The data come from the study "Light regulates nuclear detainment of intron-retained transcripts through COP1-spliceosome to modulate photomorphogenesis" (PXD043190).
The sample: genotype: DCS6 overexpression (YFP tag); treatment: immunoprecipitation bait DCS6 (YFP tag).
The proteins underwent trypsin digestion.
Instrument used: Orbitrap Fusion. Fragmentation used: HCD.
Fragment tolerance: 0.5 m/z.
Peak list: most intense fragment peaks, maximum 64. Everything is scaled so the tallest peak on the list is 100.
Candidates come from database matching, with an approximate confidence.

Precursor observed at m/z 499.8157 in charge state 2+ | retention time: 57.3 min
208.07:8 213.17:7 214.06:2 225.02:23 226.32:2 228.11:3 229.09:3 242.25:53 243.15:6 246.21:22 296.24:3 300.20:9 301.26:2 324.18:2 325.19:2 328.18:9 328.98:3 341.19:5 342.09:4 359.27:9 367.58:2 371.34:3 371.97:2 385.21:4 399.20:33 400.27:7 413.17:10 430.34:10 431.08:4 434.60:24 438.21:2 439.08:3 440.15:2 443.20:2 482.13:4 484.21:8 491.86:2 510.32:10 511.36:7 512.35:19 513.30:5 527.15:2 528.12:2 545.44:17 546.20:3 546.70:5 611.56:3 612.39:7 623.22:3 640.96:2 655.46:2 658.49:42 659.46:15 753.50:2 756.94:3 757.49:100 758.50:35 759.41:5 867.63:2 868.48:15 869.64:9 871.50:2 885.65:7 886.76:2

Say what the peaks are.
246.21 y2 +VK, 359.27 y3 +I, 430.34 y4 +A, 545.44 y5 +D, 658.49 y6 +I, 757.49 y7 +V, 885.65 y8 +Q, 242.25 b2 +LQ, 341.19 b3 +V, 753.50 b7, 867.63 y8-H2O, 868.48 y8-NH3, 324.18 b3-NH3, 612.39 a6, 659.46 y6 M+1, 758.50 y7 M+1, 869.64 y8-NH3 M+1, 886.76 y8 M+1

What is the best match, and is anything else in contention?
LQVIDAIVK
Confidence: confident, 99%